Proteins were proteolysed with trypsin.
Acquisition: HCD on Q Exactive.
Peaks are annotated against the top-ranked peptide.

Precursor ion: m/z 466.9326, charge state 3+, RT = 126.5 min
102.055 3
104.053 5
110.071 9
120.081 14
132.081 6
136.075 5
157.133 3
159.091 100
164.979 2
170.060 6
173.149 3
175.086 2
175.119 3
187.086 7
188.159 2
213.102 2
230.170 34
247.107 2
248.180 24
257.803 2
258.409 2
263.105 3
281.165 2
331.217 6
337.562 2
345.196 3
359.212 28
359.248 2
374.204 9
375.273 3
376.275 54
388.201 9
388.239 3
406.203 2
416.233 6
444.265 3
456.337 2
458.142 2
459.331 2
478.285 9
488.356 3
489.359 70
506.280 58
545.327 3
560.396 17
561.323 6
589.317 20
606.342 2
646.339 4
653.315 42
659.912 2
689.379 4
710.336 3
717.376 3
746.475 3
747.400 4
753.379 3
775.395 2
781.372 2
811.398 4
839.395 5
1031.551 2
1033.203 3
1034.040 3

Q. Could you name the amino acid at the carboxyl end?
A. Lysine, K.

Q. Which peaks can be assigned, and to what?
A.
102.06,E immonium
104.05,M immonium
120.08,F immonium
159.09,W immonium
230.17,whole tag
331.22,a1
359.21,b1
359.25,y1-NH3
376.28,y1
478.29,a2
489.36,y2
506.28,b2
560.40,y3
589.32,b3-CH4SO
653.32,b3
746.48,y4
775.40,b4-CH4SO
811.40,a4
839.40,b4

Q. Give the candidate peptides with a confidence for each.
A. [TMT6plex]-EFM[Oxidation]WALK[TMT6plex] 99%

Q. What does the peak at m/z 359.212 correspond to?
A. The m/z 359.212 peak is b1, meaning the first residue (E), charge 1+.

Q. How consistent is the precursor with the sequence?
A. The calculated m/z comes out at 466.9334, for an error of -1.7 ppm.

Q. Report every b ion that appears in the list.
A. b1, b2, b3 and b4.